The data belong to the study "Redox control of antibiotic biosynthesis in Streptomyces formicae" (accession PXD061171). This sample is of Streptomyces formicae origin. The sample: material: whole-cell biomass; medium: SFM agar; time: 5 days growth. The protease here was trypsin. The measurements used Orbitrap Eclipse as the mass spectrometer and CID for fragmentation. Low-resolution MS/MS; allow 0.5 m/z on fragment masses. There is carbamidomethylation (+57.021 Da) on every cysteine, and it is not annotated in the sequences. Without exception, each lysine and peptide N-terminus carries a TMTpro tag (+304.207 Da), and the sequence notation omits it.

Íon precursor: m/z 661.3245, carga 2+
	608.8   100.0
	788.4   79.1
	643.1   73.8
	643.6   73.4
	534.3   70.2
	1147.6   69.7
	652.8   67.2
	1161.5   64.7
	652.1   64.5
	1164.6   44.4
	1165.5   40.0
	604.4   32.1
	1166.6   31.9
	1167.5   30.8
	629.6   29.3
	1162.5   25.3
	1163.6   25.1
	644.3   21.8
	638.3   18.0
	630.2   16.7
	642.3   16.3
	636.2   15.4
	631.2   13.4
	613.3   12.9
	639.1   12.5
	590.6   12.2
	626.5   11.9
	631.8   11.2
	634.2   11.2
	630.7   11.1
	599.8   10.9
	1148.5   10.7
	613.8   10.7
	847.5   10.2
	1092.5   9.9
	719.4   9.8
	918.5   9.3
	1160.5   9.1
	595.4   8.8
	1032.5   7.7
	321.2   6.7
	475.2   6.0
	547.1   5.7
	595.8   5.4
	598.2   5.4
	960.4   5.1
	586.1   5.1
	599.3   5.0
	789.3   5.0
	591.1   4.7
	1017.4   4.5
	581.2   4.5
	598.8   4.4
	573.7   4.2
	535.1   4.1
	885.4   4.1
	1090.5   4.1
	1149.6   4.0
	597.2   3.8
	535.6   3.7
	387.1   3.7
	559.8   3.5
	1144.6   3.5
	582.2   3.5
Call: GGDANQANDR
Estimated confidence: 99%
Competing matches: none close
Calculated mass: 1320.6343 Da; Precursor mass error: +0.1 ppm; Matched intensity: 27%; Source protein: Putative ankyrin-like protein (KY5_1156c, A0A291Q3X6); Protein's organism: Streptomyces formicae; Observed mass: 1320.634 Da; Order not shown by the fragments: G2-D3, A4-N5
Peak labels: 387.1 -> y3-NH3, 475.2 -> y4, 534.3 -> b3, 652.8 -> p-H2O++, 719.4 -> b5, 788.4 -> y7, 789.3 -> y7 isotope, 847.5 -> b6, 885.4 -> y8-H2O, 918.5 -> b7, 960.4 -> y9, 1032.5 -> b8, 1147.6 -> b9, 1148.5 -> b9 isotope